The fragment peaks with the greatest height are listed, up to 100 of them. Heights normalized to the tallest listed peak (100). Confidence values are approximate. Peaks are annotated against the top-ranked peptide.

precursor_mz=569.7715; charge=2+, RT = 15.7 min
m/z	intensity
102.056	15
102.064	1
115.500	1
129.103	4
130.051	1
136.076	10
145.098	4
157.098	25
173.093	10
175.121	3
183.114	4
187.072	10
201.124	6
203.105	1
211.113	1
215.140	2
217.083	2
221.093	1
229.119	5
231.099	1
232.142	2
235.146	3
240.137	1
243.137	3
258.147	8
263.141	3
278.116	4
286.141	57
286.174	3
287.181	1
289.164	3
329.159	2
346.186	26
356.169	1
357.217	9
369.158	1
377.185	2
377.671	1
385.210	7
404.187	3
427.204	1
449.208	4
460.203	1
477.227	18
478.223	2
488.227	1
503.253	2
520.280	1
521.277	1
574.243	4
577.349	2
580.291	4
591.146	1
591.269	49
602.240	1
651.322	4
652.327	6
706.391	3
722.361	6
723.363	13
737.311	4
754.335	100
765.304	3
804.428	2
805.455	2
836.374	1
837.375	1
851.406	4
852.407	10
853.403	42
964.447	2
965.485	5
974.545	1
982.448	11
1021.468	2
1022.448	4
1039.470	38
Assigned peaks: 175.121 is y1+, 232.142 is y2+, 289.164 is y3+, 346.186 is y4+, 477.227 is y5+, 591.269 is y6+, 754.335 is y7+, 377.671 is y7++, 853.403 is y8+, 427.204 is y8++, 982.448 is y9+, 1039.470 is y10+, 157.098 is b2+, 286.141 is b3+, 385.210 is b4+, 329.159 is y4-NH3+, 460.203 is y5-NH3+, 574.243 is y6-NH3+, 737.311 is y7-NH3+, 369.158 is y7-NH3++, 836.374 is y8-NH3+, 1021.468 is y10-H2O+, 1022.448 is y10-NH3+, 129.103 is a2+, 258.147 is a3+, 357.217 is a4+, 187.072 is internal GE, 201.124 is internal EV-CO, 229.119 is internal EV, 235.146 is internal VY-CO, 263.141 is internal VY, 278.116 is internal YN, 377.185 is internal VYN, 449.208 is internal GEVY, 102.056 is E immonium, 136.076 is Y immonium
Top hit: VGEVYNMGGGR (99%)
Modified residues: none
Mass error: +4.2 ppm
Matched intensity: 80%
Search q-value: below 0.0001
From protein: NAD-dependent epimerase (C3Y92_03590, A0A4P6HGZ1)
Residues the ladder does not order: none

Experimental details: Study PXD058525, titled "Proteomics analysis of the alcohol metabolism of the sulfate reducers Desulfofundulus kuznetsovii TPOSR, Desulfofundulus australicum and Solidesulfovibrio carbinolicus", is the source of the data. The sample: material: cells; genotype: wild type; treatment: electron donor: ethanol; dose: 20 mM; medium: sulfate basal medium with cobalt and vitamin B12; time: mid-exponential phase. The digesting enzyme was trypsin. Acquisition details: instrument Orbitrap Exploris 480, fragmentation HCD.